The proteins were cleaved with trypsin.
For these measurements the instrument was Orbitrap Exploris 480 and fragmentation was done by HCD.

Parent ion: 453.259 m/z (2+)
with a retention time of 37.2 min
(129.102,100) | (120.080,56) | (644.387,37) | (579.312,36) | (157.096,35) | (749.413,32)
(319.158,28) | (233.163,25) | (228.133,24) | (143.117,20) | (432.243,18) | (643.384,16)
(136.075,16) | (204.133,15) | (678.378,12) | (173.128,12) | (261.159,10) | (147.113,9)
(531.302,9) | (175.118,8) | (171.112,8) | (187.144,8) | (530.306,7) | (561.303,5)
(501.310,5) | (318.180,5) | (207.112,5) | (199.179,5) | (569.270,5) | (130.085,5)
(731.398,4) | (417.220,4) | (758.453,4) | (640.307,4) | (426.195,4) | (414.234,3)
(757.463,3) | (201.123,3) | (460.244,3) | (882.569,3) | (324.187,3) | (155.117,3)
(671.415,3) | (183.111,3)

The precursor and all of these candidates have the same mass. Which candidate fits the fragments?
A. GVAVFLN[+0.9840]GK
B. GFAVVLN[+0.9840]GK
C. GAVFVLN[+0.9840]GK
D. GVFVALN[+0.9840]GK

Candidate A, GVAVFLN[+0.9840]GK. For the b and y ions, the match counts are 9 for A, 4 for B, 6 for C and 6 for D.

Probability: 0.99
Peak labels: 129.10 [a2] | 120.08 [imm. F] | 579.31 [y5] | 157.10 [b2] | 749.41 [y7] | 319.16 [y3] | 233.16 [internal-FL-CO] | 228.13 [b3] | 143.12 [internal-VA-CO] | 432.24 [y4] | 204.13 [y2] | 678.38 [y6] | 261.16 [internal-FL] | 147.11 [y1] | 171.11 [internal-VA] | 318.18 [internal-AVF] | 130.09 [y1-NH3] | 414.23 [y4-H2O]